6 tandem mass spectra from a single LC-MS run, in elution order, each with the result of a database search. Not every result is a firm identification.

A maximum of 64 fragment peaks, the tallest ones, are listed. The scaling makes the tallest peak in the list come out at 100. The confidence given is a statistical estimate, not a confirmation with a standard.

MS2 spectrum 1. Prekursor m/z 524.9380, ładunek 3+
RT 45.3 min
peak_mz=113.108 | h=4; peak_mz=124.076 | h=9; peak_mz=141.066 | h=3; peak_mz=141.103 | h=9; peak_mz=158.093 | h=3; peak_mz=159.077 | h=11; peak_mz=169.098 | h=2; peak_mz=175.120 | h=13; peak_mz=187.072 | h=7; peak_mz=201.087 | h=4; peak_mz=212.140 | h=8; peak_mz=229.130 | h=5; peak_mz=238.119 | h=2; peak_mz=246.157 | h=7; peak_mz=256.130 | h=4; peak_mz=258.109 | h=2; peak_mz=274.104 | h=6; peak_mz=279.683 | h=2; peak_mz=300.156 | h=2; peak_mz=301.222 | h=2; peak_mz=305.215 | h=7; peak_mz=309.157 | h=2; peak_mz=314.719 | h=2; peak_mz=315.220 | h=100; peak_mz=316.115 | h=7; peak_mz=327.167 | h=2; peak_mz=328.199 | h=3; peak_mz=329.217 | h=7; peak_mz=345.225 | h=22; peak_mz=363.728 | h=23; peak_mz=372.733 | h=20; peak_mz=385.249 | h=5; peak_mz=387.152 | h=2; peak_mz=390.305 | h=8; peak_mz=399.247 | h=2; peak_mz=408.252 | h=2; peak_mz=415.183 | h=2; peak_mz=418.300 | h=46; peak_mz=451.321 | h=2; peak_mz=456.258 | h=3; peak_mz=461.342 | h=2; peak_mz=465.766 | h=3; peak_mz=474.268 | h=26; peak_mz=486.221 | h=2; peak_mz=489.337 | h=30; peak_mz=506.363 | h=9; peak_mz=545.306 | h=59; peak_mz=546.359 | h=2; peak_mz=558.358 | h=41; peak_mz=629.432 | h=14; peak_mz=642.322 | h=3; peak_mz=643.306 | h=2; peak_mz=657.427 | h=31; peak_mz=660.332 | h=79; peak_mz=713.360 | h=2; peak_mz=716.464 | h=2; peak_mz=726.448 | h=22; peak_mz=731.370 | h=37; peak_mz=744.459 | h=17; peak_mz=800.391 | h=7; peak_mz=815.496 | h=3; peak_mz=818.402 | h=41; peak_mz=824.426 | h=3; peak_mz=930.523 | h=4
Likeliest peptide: [TMTpro]-LAS[Phospho]VSADAEVAR [very strong]
Molecular formula: C57[13C]7H111N16[15N]2O25P; Calculated monoisotopic mass: 1571.7881 Da; Precursor error: +2.6 ppm; Backbone bonds with an ion: 10 of 11; Source protein: Microtubule-associated protein 2 (Map2, P20357); Taxon: Mus musculus; Observed mass: 1571.792 Da; Order not shown by the fragments: S3-V4
Labelled peaks: int. SA-H2O at 141.07; y1-NH3 at 158.09; int. SA at 159.08; y1 at 175.12; int. AD at 187.07; int. AE at 201.09; y2-NH3 at 229.13; y2 at 246.16; int. ADA at 258.11; int. SAD at 274.10; int. AEV at 300.16; intact tag at 305.22; int. DAE at 316.12; y3-NH3 at 328.20; y3 at 345.23; int. ADAE at 387.15; a1 at 390.31; int. DAEV at 415.18; b1 at 418.30; y4-H2O at 456.26; a2 at 461.34; y4 at 474.27; b2 at 489.34; y5 at 545.31; b3-H3PO4 at 558.36; y6-H2O at 642.32; y6-NH3 at 643.31; b4-H3PO4 at 657.43; y6 at 660.33; y7-H2O at 713.36; y7 at 731.37; b5-H3PO4 at 744.46; y8-H2O at 800.39; b6-H3PO4 at 815.50; y8 at 818.40; b5-H2O at 824.43; b7-H3PO4 at 930.52

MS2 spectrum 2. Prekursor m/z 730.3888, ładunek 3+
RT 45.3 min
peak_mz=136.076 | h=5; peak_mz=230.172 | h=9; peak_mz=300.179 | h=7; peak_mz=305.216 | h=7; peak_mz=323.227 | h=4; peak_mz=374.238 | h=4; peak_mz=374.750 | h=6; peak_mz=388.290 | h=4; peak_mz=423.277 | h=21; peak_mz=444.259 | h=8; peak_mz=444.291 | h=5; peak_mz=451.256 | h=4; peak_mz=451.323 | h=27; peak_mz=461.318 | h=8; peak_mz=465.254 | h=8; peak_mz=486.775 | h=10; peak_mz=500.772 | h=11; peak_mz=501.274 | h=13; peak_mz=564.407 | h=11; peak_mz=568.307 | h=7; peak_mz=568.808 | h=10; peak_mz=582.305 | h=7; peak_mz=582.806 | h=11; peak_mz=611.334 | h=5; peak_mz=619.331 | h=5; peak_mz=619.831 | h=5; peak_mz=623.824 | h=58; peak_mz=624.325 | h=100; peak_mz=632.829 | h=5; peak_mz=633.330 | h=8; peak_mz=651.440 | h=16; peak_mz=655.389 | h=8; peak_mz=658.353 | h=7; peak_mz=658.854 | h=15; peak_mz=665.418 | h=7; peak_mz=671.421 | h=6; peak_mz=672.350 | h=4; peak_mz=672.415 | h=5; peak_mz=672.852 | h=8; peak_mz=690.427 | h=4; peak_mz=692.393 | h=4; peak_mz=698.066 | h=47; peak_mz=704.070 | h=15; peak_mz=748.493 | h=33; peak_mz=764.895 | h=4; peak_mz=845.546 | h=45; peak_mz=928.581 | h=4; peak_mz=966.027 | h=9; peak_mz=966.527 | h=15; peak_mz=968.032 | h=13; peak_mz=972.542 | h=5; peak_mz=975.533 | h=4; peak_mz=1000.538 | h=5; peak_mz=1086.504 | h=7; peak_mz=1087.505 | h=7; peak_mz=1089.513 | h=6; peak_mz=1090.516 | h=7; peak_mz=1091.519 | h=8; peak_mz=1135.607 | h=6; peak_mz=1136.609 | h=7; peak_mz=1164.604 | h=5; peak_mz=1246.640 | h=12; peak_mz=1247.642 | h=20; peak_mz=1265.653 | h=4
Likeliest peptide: [TMTpro]-RPNPC[Carbamidomethyl]AYT[Phospho]PPSLK[TMTpro] [very strong]
Molecular formula: C82[13C]14H156N21[15N]4O28PS; Calculated monoisotopic mass: 2188.1361 Da; Precursor error: +3.9 ppm; Backbone bonds with an ion: 10 of 12; Source protein: Protein phosphatase 1 regulatory subunit 1B (Ppp1r1b, Q60829); Taxon: Mus musculus; Observed mass: 2188.145 Da; Order not shown by the fragments: P2-N3, P4-C5
Labelled peaks: Y immonium at 136.08; intact tag at 305.22; y4++ at 374.75; y5++ at 423.28; y1 at 451.32; b1 at 461.32; b5++ at 465.25; b6++ at 500.77; b6++ isotope at 501.27; y2 at 564.41; b7++ at 582.31; b8-H3PO4++ at 623.82; y3 at 651.44; b3-NH3 at 655.39; b9-H3PO4++ at 672.35; b3 at 672.42; y4 at 748.49; y5 at 845.55; y6-H3PO4 at 928.58; a6 at 972.54; b6 at 1000.54; b8-H3PO4 at 1246.64

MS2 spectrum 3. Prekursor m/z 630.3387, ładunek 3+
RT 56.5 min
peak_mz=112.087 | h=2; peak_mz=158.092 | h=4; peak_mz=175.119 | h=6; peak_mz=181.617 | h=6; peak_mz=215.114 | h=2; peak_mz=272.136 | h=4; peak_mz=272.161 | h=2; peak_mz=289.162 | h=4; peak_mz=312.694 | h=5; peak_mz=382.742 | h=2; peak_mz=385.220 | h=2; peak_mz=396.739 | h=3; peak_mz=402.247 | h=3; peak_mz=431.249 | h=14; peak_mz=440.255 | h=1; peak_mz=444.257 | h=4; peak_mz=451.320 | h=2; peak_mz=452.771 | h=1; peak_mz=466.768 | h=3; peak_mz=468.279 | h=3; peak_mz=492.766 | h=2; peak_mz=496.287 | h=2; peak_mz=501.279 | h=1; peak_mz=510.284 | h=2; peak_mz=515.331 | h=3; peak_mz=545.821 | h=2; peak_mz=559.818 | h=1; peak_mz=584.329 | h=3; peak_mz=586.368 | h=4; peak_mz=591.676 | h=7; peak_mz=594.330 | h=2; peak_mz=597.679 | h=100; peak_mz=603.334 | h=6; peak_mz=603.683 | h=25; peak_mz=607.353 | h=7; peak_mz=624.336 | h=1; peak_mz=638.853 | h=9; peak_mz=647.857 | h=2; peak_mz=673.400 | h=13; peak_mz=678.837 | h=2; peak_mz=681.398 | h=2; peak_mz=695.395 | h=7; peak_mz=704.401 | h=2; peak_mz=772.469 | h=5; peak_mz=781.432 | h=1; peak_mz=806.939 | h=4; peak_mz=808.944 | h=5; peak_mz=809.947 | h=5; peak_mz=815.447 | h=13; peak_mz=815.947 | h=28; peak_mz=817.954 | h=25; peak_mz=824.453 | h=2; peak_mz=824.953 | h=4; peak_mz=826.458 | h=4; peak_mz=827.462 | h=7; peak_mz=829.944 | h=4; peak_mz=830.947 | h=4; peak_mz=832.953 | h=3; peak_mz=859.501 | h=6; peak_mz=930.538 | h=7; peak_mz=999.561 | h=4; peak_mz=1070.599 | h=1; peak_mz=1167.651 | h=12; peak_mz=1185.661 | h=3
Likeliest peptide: [TMTpro]-YRPAS[Phospho]ASVSALIGGR [very strong]
Molecular formula: C73[13C]7H135N22[15N]2O26P; Calculated monoisotopic mass: 1887.9893 Da; Precursor error: +2.7 ppm; Backbone bonds with an ion: 12 of 14; Source protein: Crk protein (Crk, Q8JZR2); Taxon: Mus musculus; Observed mass: 1887.994 Da; Order not shown by the fragments: P3-A4
Labelled peaks: R-NH3 immonium at 112.09; y1-NH3 at 158.09; y1 at 175.12; y2-NH3 at 215.11; y3-NH3 at 272.14; int. SAL at 272.16; y3 at 289.16; b2++ at 312.69; y4-NH3 at 385.22; b4++ at 396.74; y4 at 402.25; b5-H3PO4++ at 431.25; b6-H3PO4++ at 466.77; b1 at 468.28; b7-H3PO4++ at 510.28; y5 at 515.33; b8-H3PO4++ at 559.82; y13-H3PO4++ at 584.33; y6 at 586.37; precursor-H3PO4+++ at 597.68; b9-H3PO4++ at 603.33; b2-NH3 at 607.35; precursor-H2O+++ at 624.34; b10-H3PO4++ at 638.85; y7 at 673.40; b10-H2O++ at 678.84; b11-H3PO4++ at 695.40; b3-NH3 at 704.40; y8 at 772.47; y9 at 859.50; y10 at 930.54; y11-H3PO4 at 999.56; y12-H3PO4 at 1070.60; y13-H3PO4 at 1167.65

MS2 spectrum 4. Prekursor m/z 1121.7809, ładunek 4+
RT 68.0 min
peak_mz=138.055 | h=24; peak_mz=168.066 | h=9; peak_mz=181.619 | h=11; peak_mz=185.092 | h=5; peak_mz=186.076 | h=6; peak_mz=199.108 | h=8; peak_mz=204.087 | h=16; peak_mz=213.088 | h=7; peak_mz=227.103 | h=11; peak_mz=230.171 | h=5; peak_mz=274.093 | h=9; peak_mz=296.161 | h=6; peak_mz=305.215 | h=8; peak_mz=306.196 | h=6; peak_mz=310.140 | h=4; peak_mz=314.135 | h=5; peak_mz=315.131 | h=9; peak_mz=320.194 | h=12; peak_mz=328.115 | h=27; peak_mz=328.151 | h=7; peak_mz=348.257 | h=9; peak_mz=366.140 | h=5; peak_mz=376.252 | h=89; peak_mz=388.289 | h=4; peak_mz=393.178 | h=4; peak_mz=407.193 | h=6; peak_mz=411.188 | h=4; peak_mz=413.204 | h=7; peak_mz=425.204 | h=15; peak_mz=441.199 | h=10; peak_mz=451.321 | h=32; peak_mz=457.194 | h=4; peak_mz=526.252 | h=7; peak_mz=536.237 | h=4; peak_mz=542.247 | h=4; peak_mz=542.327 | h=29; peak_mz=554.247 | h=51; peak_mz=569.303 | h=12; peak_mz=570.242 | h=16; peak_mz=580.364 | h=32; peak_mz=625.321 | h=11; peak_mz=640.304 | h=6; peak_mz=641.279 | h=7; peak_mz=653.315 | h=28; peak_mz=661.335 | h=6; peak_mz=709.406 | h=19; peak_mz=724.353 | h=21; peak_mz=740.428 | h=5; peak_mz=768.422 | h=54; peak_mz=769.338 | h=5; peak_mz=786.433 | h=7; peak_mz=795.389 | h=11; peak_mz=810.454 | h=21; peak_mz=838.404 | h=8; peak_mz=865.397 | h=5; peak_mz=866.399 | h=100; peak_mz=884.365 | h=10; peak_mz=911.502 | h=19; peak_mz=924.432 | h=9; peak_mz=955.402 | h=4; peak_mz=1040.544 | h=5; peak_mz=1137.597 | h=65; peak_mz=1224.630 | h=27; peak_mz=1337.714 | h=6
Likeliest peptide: [TMTpro]-APS[Phospho]PEPPTEEVAAETNSTPDDLEAQDALSPETTEEK[TMTpro] [strong]
Molecular formula: C174[13C]14H298N41[15N]4O78P; Calculated monoisotopic mass: 4483.0824 Da; Precursor error: +2.7 ppm; Backbone bonds with an ion: 12 of 35; Source protein: NCK-interacting protein with SH3 domain (Nckipsd, Q9ESJ4); Taxon: Mus musculus; Observed mass: 4483.094 Da; Order not shown by the fragments: P2-S3, P4-E5, P6-A27
Labelled peaks: int. SP at 185.09; int. PT at 199.11; int. PD at 213.09; int. PE at 227.10; int. PPT at 296.16; intact tag at 305.22; int. PTE-H2O at 310.14; int. TPD at 314.14; int. AQD at 315.13; int. PDD at 328.12; int. PTE at 328.15; a1 at 348.26; b1 at 376.25; int. EPPT at 425.20; int. PDDL at 441.20; y1 at 451.32; int. PTEE at 457.19; b3-H3PO4 at 542.33; int. PPTEE at 554.25; y7++ at 569.30; int. PDDLE at 570.24; y2 at 580.36; b3 at 640.30; int. PDDLEA at 641.28; int. PPTEEV at 653.32; y3 at 709.41; b5-H3PO4 at 768.42; y4 at 810.45; a5 at 838.40; b5 at 866.40; y5 at 911.50; y6 at 1040.54; y7 at 1137.60; y8 at 1224.63; y9 at 1337.71

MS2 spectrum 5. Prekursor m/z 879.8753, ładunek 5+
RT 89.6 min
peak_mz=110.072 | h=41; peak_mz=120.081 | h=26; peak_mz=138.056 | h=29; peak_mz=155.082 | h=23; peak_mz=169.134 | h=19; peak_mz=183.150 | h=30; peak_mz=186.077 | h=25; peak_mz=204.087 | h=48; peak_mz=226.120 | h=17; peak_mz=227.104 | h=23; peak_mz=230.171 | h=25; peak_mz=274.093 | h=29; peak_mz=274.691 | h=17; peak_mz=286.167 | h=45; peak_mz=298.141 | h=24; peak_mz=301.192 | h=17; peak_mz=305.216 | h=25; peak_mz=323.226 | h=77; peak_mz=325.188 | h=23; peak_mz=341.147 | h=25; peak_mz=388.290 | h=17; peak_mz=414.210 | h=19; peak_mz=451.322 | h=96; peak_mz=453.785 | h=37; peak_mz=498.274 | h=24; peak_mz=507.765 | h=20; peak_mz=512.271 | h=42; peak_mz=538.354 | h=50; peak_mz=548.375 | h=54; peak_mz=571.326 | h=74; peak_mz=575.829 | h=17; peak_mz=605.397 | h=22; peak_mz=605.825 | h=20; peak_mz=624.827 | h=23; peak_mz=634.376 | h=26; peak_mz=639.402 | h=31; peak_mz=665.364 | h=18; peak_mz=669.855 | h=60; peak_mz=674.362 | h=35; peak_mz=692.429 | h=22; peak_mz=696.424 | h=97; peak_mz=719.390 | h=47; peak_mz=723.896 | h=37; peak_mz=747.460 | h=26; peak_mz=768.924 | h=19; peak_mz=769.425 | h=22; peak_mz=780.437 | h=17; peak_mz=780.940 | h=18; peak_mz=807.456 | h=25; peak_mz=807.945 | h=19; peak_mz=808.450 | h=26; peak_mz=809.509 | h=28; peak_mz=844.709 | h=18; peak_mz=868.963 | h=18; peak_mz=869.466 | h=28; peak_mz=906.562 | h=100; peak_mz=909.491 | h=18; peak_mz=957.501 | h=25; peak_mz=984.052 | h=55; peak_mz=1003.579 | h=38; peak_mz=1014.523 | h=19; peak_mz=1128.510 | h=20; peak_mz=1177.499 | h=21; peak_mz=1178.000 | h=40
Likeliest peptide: [TMTpro]-HSEEGLGPVQVVAEIPDQPEALQPGPGITAAPVDSGPK[TMTpro] [strong]
Molecular formula: C182[13C]14H314N46[15N]4O63; Calculated monoisotopic mass: 4394.3255 Da; Precursor error: +3.3 ppm; Backbone bonds with an ion: 13 of 37; Source protein: Proline-rich transmembrane protein 2 (Prrt2, E9PUL5); Taxon: Mus musculus; Observed mass: 4394.340 Da; Order not shown by the fragments: H1-L6, P8-V9, A13-E14, I15-A31, P32-V33
Labelled peaks: H immonium at 110.07; y2++ at 274.69; int. PEA at 298.14; intact tag at 305.22; int. PVQ at 325.19; int. PDQ at 341.15; y1 at 451.32; b7++ at 507.77; y2 at 548.38; y3 at 605.40; b9++ at 605.83; b10++ at 669.86; y4 at 692.43; b11++ at 719.39; b12++ at 768.92; b12++ isotope at 769.43; y5 at 807.46; b14++ at 868.96; b14++ isotope at 869.47; b6 at 957.50; y7 at 1003.58; b7 at 1014.52

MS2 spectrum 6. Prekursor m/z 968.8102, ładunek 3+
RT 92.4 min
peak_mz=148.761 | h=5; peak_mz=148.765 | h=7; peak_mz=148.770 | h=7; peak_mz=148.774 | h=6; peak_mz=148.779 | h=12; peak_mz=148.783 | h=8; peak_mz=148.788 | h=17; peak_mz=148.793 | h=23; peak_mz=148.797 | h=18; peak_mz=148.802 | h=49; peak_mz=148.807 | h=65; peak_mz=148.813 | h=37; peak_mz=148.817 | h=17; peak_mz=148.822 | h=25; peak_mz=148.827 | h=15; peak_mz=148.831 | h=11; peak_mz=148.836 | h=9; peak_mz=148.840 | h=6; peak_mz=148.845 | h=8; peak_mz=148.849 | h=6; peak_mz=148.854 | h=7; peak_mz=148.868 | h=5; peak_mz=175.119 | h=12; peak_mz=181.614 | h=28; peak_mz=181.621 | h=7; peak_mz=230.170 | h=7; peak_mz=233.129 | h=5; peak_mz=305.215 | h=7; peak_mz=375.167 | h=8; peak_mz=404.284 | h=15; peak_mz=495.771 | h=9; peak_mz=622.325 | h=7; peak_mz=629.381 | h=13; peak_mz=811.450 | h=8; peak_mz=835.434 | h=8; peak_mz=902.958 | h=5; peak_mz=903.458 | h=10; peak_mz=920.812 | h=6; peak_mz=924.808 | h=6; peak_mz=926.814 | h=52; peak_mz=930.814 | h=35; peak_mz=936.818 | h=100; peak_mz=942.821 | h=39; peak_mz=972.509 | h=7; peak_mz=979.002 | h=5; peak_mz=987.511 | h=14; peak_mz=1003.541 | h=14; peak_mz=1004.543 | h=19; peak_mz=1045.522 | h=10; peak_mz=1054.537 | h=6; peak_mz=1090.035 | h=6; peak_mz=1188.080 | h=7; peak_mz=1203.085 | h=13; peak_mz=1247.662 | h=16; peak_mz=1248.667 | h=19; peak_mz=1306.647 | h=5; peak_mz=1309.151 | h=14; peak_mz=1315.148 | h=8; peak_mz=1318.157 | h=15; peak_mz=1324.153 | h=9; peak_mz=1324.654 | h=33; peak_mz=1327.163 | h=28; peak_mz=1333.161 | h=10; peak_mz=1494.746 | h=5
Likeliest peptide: [TMTpro]-VWEDRPSS[Phospho]AGSTPFPYNPLIMR [weak] / [TMTpro]-VWEDRPS[Phospho]SAGSTPFPYNPLIMR [very weak] / [TMTpro]-VWEDRPSSAGST[Phospho]PFPYNPLIMR [very weak]
Positional isomers that this scan does not fully resolve.
Source protein: Nuclear receptor corepressor 2 (Ncor2, Q9WU42); Taxon: Mus musculus; Observed mass: 2903.409 Da
Labelled peaks for the leading candidate: y1 at 175.12; intact tag at 305.22; b1 at 404.28; b5++ at 495.77; b8-H3PO4++ at 622.33; y5 at 629.38; y8 at 1003.54; y10 at 1247.66; y10 isotope at 1248.67

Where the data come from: The sample material stems from Mus musculus. Sample details: strain: C57BL/6J; material: substantia nigra; extract: phosphopeptide enrichment (Fe-NTA); method: TMTpro multiplex, Orbitrap LC-MS/MS; mixed conditions: alpha-synuclein monomer or preformed fibril injection, normoxia (21% oxygen) or hypoxia (11% oxygen). Proteolysis: trypsin. Spectra were acquired by HCD fragmentation.